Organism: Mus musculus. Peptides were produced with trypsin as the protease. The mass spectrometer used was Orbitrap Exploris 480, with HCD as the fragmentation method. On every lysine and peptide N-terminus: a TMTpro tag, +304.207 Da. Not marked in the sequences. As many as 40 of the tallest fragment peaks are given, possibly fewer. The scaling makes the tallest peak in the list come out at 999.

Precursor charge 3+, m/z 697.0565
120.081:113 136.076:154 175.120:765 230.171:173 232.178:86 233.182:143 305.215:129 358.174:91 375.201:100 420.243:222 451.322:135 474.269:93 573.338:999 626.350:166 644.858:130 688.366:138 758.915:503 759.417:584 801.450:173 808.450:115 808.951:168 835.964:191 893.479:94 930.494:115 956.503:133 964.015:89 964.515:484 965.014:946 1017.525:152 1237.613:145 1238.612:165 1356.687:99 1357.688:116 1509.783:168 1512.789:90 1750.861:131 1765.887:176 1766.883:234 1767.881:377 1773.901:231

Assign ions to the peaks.
y5 = 573.338, y1 = 175.120, b8^2+ isotope = 759.417, b8^2+ = 758.915, b1 = 420.243, y7 = 801.450, b9^2+ isotope = 808.951, y11 isotope = 1238.612, Y immonium = 136.076, y9 = 1017.525, y11 = 1237.613, y6 = 688.366, b6^2+ = 644.858, intact tag = 305.215, y8 = 930.494, b9^2+ = 808.450, y3 = 375.201, y4 = 474.269, y3-NH3 = 358.174

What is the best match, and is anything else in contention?
DKGYSELDVVAER
Est. probability: 0.99

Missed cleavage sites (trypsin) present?
Yes; the enzyme missed 1, after K2.

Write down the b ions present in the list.
b1, b6, b8 and b9.

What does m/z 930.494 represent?
You are looking at y8 at m/z 930.494, which corresponds to the last 8 residues (ELDVVAER), charge 1+.